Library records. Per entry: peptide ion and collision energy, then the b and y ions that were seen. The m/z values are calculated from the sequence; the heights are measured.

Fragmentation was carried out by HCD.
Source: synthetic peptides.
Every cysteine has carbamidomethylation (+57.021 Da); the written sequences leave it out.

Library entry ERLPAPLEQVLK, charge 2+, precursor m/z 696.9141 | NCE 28
• 147.113 = 0.51 (y1)
• 260.197 = 0.69 (y2)
• 286.151 = 0.19 (b2)
• 332.692 = 0.05 (b6^2)
• 359.265 = 0.18 (y3)
• 389.235 = 0.04 (b7^2)
• 399.235 = 0.17 (b3)
• 453.756 = 0.23 (b8^2)
• 487.324 = 0.22 (y4)
• 496.288 = 0.01 (b4)
• 497.800 = 0.04 (y9^2)
• 517.785 = 0.67 (b9^2)
• 554.342 = 0.02 (y10^2)
• 567.325 = 1.00 (b5)
• 616.366 = 0.09 (y5)
• 623.861 = 0.16 (b11^2)
• 632.393 = 0.66 (y11^2)
• 729.451 = 0.01 (y6)
• 777.462 = 0.21 (b7)
• 826.503 = 0.21 (y7)
• 897.540 = 0.02 (y8)
• 906.504 = 0.35 (b8)
• 994.593 = 0.19 (y9)
• 1034.563 = 0.46 (b9)
• 1107.677 = 0.13 (y10)
• 1133.631 = 0.61 (b10)
• 1246.715 = 0.42 (b11)

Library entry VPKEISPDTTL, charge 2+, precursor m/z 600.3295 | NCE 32
• 132.102 = 0.47 (y1)
• 197.128 = 0.21 (b2)
• 233.150 = 1.00 (y2)
• 325.223 = 0.13 (b3)
• 334.197 = 0.08 (y3)
• 433.735 = 0.08 (b8^2)
• 454.266 = 0.33 (b4)
• 484.258 = 0.24 (b9^2)
• 534.782 = 0.09 (b10^2)
• 546.277 = 0.21 (y5)
• 550.795 = 0.19 (y10^2)
• 567.350 = 0.43 (b5)
• 633.309 = 0.24 (y6)
• 654.382 = 0.58 (b6)
• 866.462 = 0.40 (b8)
• 967.509 = 0.69 (b9)
• 1003.531 = 0.16 (y9)
• 1068.557 = 0.24 (b10)
• 1100.583 = 0.22 (y10)

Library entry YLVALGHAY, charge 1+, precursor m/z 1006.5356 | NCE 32
• 253.118 = 0.03 (y2)
• 277.155 = 0.49 (b2)
• 376.223 = 0.47 (b3)
• 390.177 = 1.00 (y3)
• 447.199 = 0.82 (y4)
• 447.260 = 0.39 (b4)
• 560.283 = 0.45 (y5)
• 617.366 = 0.18 (b6)
• 631.320 = 0.44 (y6)
• 730.388 = 0.21 (y7)
• 754.425 = 0.74 (b7)
• 825.462 = 0.61 (b8)
• 843.472 = 0.10 (y8)

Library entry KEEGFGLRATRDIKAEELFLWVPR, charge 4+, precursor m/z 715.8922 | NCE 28
• 175.119 = 0.18 (y1)
• 272.172 = 0.18 (y2)
• 371.240 = 0.27 (y3)
• 557.319 = 1.00 (y4)
• 644.338 = 0.18 (b17^3)
• 670.404 = 0.55 (y5)
• 682.032 = 0.45 (b18^3)
• 731.055 = 0.73 (b19^3)
• 768.750 = 0.45 (b20^3)
• 817.472 = 0.27 (y6)
• 825.460 = 0.09 (y21^3)
• 868.475 = 0.45 (y22^3)
• 911.489 = 0.73 (y23^3)
• 1022.545 = 0.09 (b18^2)
• 1096.079 = 0.09 (b19^2)

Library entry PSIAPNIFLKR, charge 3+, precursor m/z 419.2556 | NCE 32
• 175.119 = 0.43 (y1)
• 185.092 = 0.18 (b2)
• 208.653 = 0.01 (y3^2)
• 282.187 = 0.10 (y4^2)
• 298.176 = 0.20 (b3)
• 303.214 = 0.17 (y2)
• 338.729 = 0.03 (y5^2)
• 369.213 = 0.50 (b4)
• 395.750 = 0.04 (y6^2)
• 416.298 = 0.51 (y3)
• 444.277 = 0.67 (y7^2)
• 466.266 = 0.09 (b5)
• 479.795 = 0.21 (y8^2)
• 563.366 = 1.00 (y4)
• 579.853 = 0.04 (y10^2)
• 580.309 = 0.29 (b6)
• 676.450 = 0.27 (y5)
• 693.393 = 0.06 (b7)
• 790.493 = 0.28 (y6)
• 887.546 = 0.46 (y7)
• 958.583 = 0.18 (y8)

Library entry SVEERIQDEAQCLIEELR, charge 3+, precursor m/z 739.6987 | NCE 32
• 175.119 = 0.44 (y1)
• 187.108 = 0.29 (b2)
• 288.203 = 0.26 (y2)
• 417.246 = 0.22 (y3)
• 543.757 = 0.12 (b9^2)
• 546.288 = 0.72 (y4)
• 601.294 = 0.13 (b5)
• 659.372 = 1.00 (y5)
• 714.378 = 0.11 (b6)
• 723.320 = 0.12 (b12^2)
• 772.456 = 0.45 (y6)
• 932.487 = 0.77 (y7)
• 951.473 = 0.14 (y15^2)
• 957.464 = 0.26 (b8)
• 1015.994 = 0.32 (y16^2)
• 1060.546 = 0.17 (y8)
• 1086.506 = 0.36 (b9)
• 1157.543 = 0.35 (b10)
• 1285.602 = 0.27 (b11)
• 1375.652 = 0.07 (y11)

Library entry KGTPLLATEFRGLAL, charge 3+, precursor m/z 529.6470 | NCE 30
• 132.102 = 0.89 (y1)
• 186.124 = 0.03 (b2)
• 203.139 = 0.59 (y2)
• 249.158 = 0.01 (b5^2)
• 287.171 = 0.13 (b3)
• 305.700 = 0.10 (b6^2)
• 341.218 = 0.11 (b7^2)
• 373.245 = 0.02 (y4)
• 384.224 = 0.10 (b4)
• 391.742 = 0.05 (b8^2)
• 453.756 = 0.08 (y8^2)
• 456.263 = 0.07 (b9^2)
• 497.308 = 0.78 (b5)
• 607.848 = 0.14 (b11^2)
• 610.392 = 0.70 (b6)
• 636.359 = 0.19 (b12^2)
• 676.414 = 0.64 (y6)
• 681.429 = 0.38 (b7)
• 692.901 = 0.78 (b13^2)
• 728.420 = 1.00 (b14^2)
• 782.477 = 0.06 (b8)
• 805.457 = 0.37 (y7)
• 906.504 = 0.40 (y8)
• 911.520 = 0.04 (b9)
• 977.541 = 0.23 (y9)
• 1090.625 = 0.02 (y10)

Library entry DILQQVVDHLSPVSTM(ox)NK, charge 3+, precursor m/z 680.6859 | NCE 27
• 147.113 = 0.04 (y1)
• 229.118 = 0.77 (b2)
• 261.156 = 0.05 (y2)
• 342.202 = 0.23 (b3)
• 396.700 = 0.37 (y7^2)
• 408.191 = 0.02 (y3)
• 440.216 = 0.03 (y8^2)
• 470.261 = 0.06 (b4)
• 509.239 = 0.05 (y4)
• 524.775 = 0.12 (b9^2)
• 565.287 = 0.05 (y10^2)
• 581.317 = 0.03 (b10^2)
• 596.271 = 0.21 (y5)
• 598.320 = 0.08 (b5)
• 622.801 = 0.09 (y11^2)
• 624.833 = 0.11 (b11^2)
• 672.335 = 0.20 (y12^2)
• 695.339 = 0.07 (y6)
• 697.388 = 0.08 (b6)
• 721.869 = 0.29 (y13^2)
• 785.898 = 0.56 (y14^2)
• 792.392 = 0.63 (y7)
• 796.456 = 0.03 (b7)
• 849.928 = 0.59 (y15^2)
• 879.424 = 0.21 (y8)
• 890.451 = 0.05 (b16^2)
• 906.470 = 1.00 (y16^2)
• 992.508 = 0.06 (y9)
• 1048.542 = 0.05 (b9)
• 1129.567 = 0.03 (y10)
• 1161.626 = 0.04 (b10)
• 1244.594 = 0.02 (y11)
• 1248.658 = 0.12 (b11)
• 1343.662 = 0.02 (y12)
• 1570.789 = 0.02 (y14)

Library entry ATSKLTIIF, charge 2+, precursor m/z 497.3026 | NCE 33
• 166.086 = 1.00 (y1)
• 173.092 = 0.09 (b2)
• 279.170 = 0.26 (y2)
• 388.219 = 0.07 (b4)
• 501.303 = 0.21 (b5)
• 602.351 = 0.43 (b6)
• 715.435 = 0.74 (b7)
• 821.513 = 0.06 (y7)
• 828.519 = 0.11 (b8)

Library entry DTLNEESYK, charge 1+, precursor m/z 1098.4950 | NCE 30
• 147.113 = 0.19 (y1)
• 217.082 = 0.23 (b2)
• 310.176 = 0.26 (y2)
• 330.166 = 0.14 (b3)
• 397.208 = 1.00 (y3)
• 444.209 = 0.31 (b4)
• 526.251 = 0.65 (y4)
• 573.251 = 0.60 (b5)
• 655.293 = 0.42 (y5)
• 702.294 = 0.18 (b6)
• 769.336 = 0.57 (y6)
• 789.326 = 0.11 (b7)
• 882.420 = 0.24 (y7)
• 983.468 = 0.31 (y8)

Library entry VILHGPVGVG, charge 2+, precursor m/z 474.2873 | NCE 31
• 175.108 = 0.09 (y2)
• 213.160 = 0.05 (b2)
• 232.129 = 0.04 (y3)
• 387.237 = 0.06 (b8^2)
• 463.303 = 0.08 (b4)
• 485.272 = 0.03 (y6)
• 520.324 = 0.10 (b5)
• 617.377 = 0.03 (b6)
• 622.331 = 0.01 (y7)
• 716.445 = 0.18 (b7)
• 735.415 = 0.10 (y8)
• 773.467 = 1.00 (b8)
• 848.499 = 0.02 (y9)
• 872.535 = 0.02 (b9)